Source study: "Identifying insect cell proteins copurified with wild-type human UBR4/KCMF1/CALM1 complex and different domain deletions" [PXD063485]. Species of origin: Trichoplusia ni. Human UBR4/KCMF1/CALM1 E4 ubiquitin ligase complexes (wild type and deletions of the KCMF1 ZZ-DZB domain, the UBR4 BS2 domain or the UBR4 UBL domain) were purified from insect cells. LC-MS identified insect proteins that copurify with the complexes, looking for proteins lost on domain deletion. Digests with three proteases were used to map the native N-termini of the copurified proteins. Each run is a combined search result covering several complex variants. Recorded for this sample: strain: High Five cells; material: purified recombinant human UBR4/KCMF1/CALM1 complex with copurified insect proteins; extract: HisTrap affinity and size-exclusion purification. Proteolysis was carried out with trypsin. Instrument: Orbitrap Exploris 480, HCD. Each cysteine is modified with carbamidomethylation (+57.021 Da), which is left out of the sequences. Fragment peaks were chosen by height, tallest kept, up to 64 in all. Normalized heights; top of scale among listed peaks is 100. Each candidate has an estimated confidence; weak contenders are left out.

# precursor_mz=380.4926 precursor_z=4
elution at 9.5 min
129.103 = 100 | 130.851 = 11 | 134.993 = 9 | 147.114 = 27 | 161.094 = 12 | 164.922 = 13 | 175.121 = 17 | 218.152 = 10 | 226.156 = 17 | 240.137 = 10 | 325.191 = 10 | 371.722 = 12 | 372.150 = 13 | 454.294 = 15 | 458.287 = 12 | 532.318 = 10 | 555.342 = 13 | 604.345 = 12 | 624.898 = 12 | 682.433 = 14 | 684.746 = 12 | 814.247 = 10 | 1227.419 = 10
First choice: KAAAAAKPKPKPAAAK (fairly confident, 90%)
Modifications: none | Chemical formula: C69H123N21O17 | Calculated mass: 1517.9406 Da | Mass error: +0.5 ppm | Share of listed intensity explained: 55% | From protein: 60S ribosomal protein L23a (LOC113507000, A0A7E5WZK0) | Protein's organism: Trichoplusia ni
Ion assignments:
129.103,y1-H2O
147.114,y1
454.294,y9++
682.433,y7
458.287,b15+++
624.898,y13++
325.191,b4-NH3
218.152,y2
240.137,PAA internal